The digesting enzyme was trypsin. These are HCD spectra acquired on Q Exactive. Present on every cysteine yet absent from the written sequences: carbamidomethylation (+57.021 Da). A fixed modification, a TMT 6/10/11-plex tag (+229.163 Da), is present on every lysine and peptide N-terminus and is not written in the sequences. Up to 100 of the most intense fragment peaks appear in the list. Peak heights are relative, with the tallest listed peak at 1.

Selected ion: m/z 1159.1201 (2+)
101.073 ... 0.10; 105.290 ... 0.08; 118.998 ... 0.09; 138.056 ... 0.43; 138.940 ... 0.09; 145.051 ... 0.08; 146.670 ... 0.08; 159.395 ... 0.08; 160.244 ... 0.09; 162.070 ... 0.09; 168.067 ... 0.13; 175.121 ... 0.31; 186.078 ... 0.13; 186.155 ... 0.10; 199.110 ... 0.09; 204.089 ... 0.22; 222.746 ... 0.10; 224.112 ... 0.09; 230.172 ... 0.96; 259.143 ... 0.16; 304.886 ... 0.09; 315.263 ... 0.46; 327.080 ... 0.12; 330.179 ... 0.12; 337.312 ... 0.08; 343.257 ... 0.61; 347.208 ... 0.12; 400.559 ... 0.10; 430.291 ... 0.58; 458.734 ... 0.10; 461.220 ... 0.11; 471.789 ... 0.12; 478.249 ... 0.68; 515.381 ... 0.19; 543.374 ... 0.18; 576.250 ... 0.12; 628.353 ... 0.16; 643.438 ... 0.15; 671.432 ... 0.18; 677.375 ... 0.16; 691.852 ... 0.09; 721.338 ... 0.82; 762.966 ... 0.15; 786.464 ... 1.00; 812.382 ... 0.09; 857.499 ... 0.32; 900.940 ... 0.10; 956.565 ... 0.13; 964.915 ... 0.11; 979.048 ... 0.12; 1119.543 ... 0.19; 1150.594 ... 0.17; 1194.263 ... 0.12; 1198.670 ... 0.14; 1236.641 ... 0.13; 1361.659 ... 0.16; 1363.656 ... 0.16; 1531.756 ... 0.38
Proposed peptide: LSLQDAVNQGLIDQDMATR (near certain, 99%)
Mods: only the fixed ones
Monoisotopic mass: 2316.1946 Da
Bonds covered: 12 of 18
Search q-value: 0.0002
Interpreted peaks: {"101.073": "immonium Q", "175.121": "y1", "230.172": "tag ion", "259.143": "y2-NH3", "315.263": "a1", "330.179": "y3-NH3", "343.257": "b1", "347.208": "y3", "430.291": "b2", "461.220": "y4-NH3", "478.249": "y4", "515.381": "a3", "543.374": "b3", "576.250": "y5-NH3", "643.438": "a4", "671.432": "b4", "721.338": "y6", "786.464": "b5", "857.499": "b6", "956.565": "b7", "1119.543": "y10", "1150.594": "p-NH3++", "1198.670": "b9", "1361.659": "y12", "1531.756": "y14"}